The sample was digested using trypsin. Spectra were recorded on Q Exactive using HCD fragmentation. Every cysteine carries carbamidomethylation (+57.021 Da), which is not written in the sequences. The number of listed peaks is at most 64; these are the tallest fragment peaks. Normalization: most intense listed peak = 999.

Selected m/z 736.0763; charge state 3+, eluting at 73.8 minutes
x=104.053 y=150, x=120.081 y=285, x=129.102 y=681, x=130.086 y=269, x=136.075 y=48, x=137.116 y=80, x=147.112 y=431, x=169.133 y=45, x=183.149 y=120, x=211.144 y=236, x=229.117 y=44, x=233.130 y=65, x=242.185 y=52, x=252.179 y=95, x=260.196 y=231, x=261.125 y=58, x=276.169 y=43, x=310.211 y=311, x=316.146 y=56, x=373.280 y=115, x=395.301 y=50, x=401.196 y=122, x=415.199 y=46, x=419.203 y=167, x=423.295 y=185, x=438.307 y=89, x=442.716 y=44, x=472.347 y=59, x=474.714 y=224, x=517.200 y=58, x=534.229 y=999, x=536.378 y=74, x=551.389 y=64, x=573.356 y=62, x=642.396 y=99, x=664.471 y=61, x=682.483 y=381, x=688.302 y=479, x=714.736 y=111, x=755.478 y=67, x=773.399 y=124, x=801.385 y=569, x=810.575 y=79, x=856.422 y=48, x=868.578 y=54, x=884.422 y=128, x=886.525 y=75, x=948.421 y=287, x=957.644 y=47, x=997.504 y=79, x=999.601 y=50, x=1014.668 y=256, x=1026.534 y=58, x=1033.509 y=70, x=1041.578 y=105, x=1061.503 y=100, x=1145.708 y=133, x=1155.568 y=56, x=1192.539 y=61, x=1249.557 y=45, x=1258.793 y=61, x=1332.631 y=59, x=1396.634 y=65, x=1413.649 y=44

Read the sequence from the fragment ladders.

The precursor is at m/z 736.0763, its charge is 3+, and its neutral mass is 2205.207 Da.

Start at 19.018 (water plus a proton) and follow the y series from the C-terminus:
y1 147.112: +128.094 = K
y2 260.196: +113.084 = L/I
y3 373.280: +113.084 = L/I
y4 472.347: +99.067 = V
y6 682.483: +210.136 = maybe L/I + P; order not shown
y7 810.575: +128.092 = K
y8 957.644: +147.069 = F
y9 1014.668: +57.024 = G
y10 1145.708: +131.040 = M
y11 1258.793: +113.085 = L/I
Going from the last y ion to the whole peptide (MH+): 947.42 = a stretch of undetermined residues

The b-ion series, read from the N-terminus, with a start of 1.007 (one proton):
b? 419.203: +418.196 = a stretch of undetermined residues
b? 534.229: +115.026 = D
b? 688.302: +154.073 = maybe G + P; order not shown
b? 801.385: +113.083 = L/I
b? 948.421: +147.036 = M(+15.99)
b? 1061.503: +113.082 = L/I
b? 1192.539: +131.036 = M
b? 1249.557: +57.018 = G
b? 1396.634: +147.077 = F

Reading, N- to C-terminus: [418.196 Da]D[154.073 Da]LM[Oxidation]LMGFK[210.136 Da]VLLK (unresolved stretches are given as masses). L is written for L/I.

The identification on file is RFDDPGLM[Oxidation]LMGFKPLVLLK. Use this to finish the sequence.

Gap 418.196 -> RFD (418.196)
Gap 154.073 -> PG (154.074)
Gap 210.136 -> PL (210.137)
Whole peptide: calculated 2205.205 Da, measured 2205.207.

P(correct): 99%
Fragment assignments:
| m/z | ion |
|---|---|
| 147.11 | y1+ |
| 260.20 | y2+ |
| 373.28 | y3+ |
| 472.35 | y4+ |
| 682.48 | y6+ |
| 810.58 | y7+ |
| 957.64 | y8+ |
| 1014.67 | y9+ |
| 1145.71 | y10+ |
| 573.36 | y10++ |
| 1258.79 | y11+ |
| 419.20 | b3+ |
| 534.23 | b4+ |
| 316.15 | b5++ |
| 688.30 | b6+ |
| 801.39 | b7+ |
| 401.20 | b7++ |
| 948.42 | b8+ |
| 474.71 | b8++ |
| 1061.50 | b9+ |
| 1192.54 | b10+ |
| 1249.56 | b11+ |
| 1396.63 | b12+ |
| 129.10 | y1-H2O+ |
| 130.09 | y1-NH3+ |
| 242.19 | y2-H2O+ |
| 517.20 | b4-NH3+ |
| 884.42 | b8-CH4SO+ |
| 997.50 | b9-CH4SO+ |
| 1332.63 | b12-CH4SO+ |
| 1033.51 | a9+ |
| 714.74 | precursor-CH4SO+++ |
| 183.15 | internal-PL-CO |
| 211.14 | internal-PL |
| 233.13 | internal-LM[Oxidation]-CO |
| 261.13 | internal-LM[Oxidation] |
| 276.17 | internal-FK |
| 310.21 | internal-PLV |
| 415.20 | internal-PGLM[Oxidation] |
| 423.30 | internal-PLVL |
| 438.31 | internal-KPLV |
| 536.38 | internal-PLVLL |
| 104.05 | imm. M |
| 120.08 | imm. F |